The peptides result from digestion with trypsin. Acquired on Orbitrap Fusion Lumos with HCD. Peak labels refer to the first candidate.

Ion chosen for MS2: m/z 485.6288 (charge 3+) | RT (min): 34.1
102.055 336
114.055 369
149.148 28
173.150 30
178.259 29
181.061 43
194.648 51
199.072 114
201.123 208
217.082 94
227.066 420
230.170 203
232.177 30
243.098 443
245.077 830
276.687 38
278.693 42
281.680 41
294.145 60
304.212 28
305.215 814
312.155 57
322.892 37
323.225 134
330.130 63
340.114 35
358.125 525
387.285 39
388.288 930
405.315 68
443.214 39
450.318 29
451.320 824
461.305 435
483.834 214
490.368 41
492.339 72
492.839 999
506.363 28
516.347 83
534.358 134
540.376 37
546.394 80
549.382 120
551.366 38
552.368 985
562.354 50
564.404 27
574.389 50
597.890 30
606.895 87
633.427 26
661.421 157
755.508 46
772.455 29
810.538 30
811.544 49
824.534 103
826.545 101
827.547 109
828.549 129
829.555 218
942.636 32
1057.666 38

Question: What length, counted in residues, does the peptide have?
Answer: A total of 7 residues.

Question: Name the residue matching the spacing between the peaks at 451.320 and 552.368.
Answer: Difference 101.048, in line with threonine (T) (residue mass 101.048).

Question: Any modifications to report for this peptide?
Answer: Yes. Modification entry: acetylation on the N-terminus, a TMTpro tag on K5 and a TMTpro tag on K7.

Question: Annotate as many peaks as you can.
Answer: [(451.320, "y1"), (552.368, "y2"), (276.687, "y2^2"), (492.839, "y3^2"), (549.382, "y4^2"), (606.895, "y5^2"), (114.055, "b1"), (243.098, "b2"), (358.125, "b3"), (534.358, "y2-18"), (483.834, "y3-18^2"), (540.376, "y4-18^2"), (597.890, "y5-18^2"), (340.114, "b3-18"), (330.130, "a3"), (217.082, "int. ED-28"), (227.066, "int. ED-18"), (245.077, "int. ED"), (546.394, "int. IK(+304.21)"), (661.421, "int. DIK(+304.21)"), (102.055, "imm(E)"), (305.215, "tag ion")]

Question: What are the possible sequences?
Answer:
1) (+42.01)-AEDIK(+304.21)TK(+304.21), 99%

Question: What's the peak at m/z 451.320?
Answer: m/z 451.320, ion y1, the last residue (K), charge 1+.

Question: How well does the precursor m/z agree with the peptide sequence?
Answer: Since the calculated m/z is 485.6285, the error works out to +0.6 ppm.

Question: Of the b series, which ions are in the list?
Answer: b1, b2 and b3.

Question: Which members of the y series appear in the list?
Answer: y1, y2, y3, y4 and y5.